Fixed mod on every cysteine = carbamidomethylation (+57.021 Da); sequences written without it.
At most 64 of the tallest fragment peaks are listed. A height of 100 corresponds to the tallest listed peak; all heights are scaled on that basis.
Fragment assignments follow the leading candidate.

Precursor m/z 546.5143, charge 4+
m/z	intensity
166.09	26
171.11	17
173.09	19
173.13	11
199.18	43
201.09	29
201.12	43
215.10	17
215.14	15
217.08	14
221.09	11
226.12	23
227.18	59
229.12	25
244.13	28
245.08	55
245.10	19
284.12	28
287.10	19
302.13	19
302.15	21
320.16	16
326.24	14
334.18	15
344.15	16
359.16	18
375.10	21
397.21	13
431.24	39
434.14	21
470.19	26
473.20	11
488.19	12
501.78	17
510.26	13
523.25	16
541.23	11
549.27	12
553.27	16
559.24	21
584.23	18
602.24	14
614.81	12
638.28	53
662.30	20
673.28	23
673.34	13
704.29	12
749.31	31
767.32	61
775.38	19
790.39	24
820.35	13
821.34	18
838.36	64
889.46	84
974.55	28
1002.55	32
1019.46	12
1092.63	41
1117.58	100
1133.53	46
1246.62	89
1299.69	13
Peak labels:
166.09	y1+
344.15	internal-DEV
359.16	internal-DKD
473.20	internal-DKDN
501.78	b8++
523.25	y4+
614.81	b10-H2O++
638.28	y5+
673.34	b11++
749.31	y6-H2O+
767.32	y6+
820.35	y7-H2O+
821.34	y7-NH3+
838.36	y7+
889.46	b7+
974.55	a8+
1002.55	b8+
1117.58	b9+
1246.62	b10+
First choice: VKKCMELIDEVAEDKDNF, probability 0.99
PTMs: only the fixed ones; Formula: C93H151N23O33S2; Explained intensity: 41%; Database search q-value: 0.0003

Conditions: Sample species: Caenorhabditis elegans. Proteolytic enzyme: chymotrypsin.